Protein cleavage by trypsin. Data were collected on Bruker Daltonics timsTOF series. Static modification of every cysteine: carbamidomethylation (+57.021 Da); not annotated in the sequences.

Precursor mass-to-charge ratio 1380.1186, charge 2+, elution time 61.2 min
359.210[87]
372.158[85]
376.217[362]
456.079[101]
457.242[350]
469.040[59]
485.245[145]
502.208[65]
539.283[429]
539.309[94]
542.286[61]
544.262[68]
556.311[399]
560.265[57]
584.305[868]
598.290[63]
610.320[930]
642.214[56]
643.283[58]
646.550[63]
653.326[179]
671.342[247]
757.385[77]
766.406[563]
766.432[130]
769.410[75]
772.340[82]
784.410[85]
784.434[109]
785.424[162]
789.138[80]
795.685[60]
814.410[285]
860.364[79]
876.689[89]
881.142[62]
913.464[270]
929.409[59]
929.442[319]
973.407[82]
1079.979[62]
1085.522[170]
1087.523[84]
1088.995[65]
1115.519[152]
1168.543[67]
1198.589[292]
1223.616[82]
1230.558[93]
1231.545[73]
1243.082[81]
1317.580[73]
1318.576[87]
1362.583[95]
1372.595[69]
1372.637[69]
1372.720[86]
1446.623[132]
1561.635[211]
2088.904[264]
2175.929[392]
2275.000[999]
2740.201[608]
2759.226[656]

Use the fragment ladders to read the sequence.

The uncharged mass of the precursor at m/z 1380.1186 (2+) is 2758.223 Da.

y series, read from the C-terminus, beginning at water plus a proton (19.018):
y? 376.217: +357.199 = a gap, left open
y? 539.283: +163.066 = Y
y? 610.320: +71.037 = A
y? 757.385: +147.065 = F
y? 814.410: +57.025 = G
y? 929.442: +115.032 = D
y? 1115.519: +186.077 = W
y? 1230.558: +115.039 = D
y? 1317.580: +87.022 = S
y? 1446.623: +129.043 = E
y? 1561.635: +115.012 = D
y? 2088.904: +527.269 = a gap, left open
y? 2175.929: +87.025 = S
y? 2275.000: +99.071 = V
Last y -> MH+ (whole peptide): 484.23 = a gap, left open

For the b series, read from the N-terminus and start from a proton (1.007):
b? 372.158: +371.151 = a gap, left open
b? 485.245: +113.087 = L/I
b? 584.305: +99.060 = V
b? 671.342: +87.037 = S
b? 784.434: +113.092 = L/I
b? 913.464: +129.030 = E
b? 1085.522: +172.058 = a gap (could be D + G, in either order)
b? 1198.589: +113.067 = L/I

So far the sequence reads <gap 371.151>LVSLE<gap 172.058>LDESDWDGFAY<gap 357.199>, with masses in place of the unread parts. I and L are not distinguished.

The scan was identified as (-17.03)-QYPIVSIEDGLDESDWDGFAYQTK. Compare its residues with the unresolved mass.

The gap of 371.151 is (-17.03)-QYP, calculated 371.148.
The gap of 172.058 is DG, calculated 172.048.
The gap of 357.199 is QTK, calculated 357.201.
Total: 2758.229 Da calculated, 2758.223 Da from the precursor.

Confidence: 0.99
Matched peaks: b(3) = 372.158 | y(3) = 376.217 | a(4) = 457.242 | b(4) = 485.245 | y(4) = 539.283 | a(5) = 556.311 | b(5) = 584.305 | y(5) = 610.320 | b(6)-H2O = 653.326 | b(6) = 671.342 | y(6) = 757.385 | b(7)-H2O = 766.406 | b(7) = 784.434 | y(7) = 814.410 | b(8) = 913.464 | y(8) = 929.442 | y(19)-NH3^2 = 1079.979 | b(10) = 1085.522 | y(9) = 1115.519 | b(11) = 1198.589 | y(10) = 1230.558 | y(22)^2 = 1243.082 | y(11) = 1317.580 | y(11) iso1 = 1318.576 | y(12) = 1446.623 | y(13) = 1561.635 | y(18) = 2088.904 | y(19) = 2175.929 | y(20) = 2275.000 | prec = 2759.226